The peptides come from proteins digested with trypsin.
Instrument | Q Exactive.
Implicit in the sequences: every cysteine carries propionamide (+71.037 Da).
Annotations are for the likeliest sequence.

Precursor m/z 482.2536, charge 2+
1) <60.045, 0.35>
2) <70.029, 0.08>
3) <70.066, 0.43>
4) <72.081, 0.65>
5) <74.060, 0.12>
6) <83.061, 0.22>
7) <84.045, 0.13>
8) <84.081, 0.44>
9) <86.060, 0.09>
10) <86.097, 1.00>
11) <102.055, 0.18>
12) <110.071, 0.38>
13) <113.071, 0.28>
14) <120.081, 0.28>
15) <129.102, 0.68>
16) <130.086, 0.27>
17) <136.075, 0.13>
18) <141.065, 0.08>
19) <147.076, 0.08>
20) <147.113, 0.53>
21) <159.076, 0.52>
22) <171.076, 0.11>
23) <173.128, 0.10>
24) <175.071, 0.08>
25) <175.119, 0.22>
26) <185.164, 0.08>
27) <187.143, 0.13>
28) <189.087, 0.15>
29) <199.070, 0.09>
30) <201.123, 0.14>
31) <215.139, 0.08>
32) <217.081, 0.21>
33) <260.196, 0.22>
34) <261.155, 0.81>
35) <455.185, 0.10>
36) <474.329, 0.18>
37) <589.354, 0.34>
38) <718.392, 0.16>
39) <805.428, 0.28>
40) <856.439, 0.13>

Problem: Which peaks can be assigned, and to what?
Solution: 147.113 (y1) | 260.196 (y2) | 474.329 (y4) | 589.354 (y5) | 718.392 (y6) | 805.428 (y7) | 159.076 (b2) | 129.102 (y1-H2O) | 130.086 (y1-NH3) | 141.065 (b2-H2O) | 60.045 (Imm-S) | 74.060 (Imm-T) | 84.045 (Imm-E-H2O) | 84.081 (Imm-K-NH3) | 86.097 (Imm-L/I) | 102.055 (Imm-E)

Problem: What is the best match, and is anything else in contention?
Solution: ASSEDTLLK
ID confidence: high
Other possibilities: none

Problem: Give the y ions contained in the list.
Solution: y1, y2, y4, y5, y6 and y7.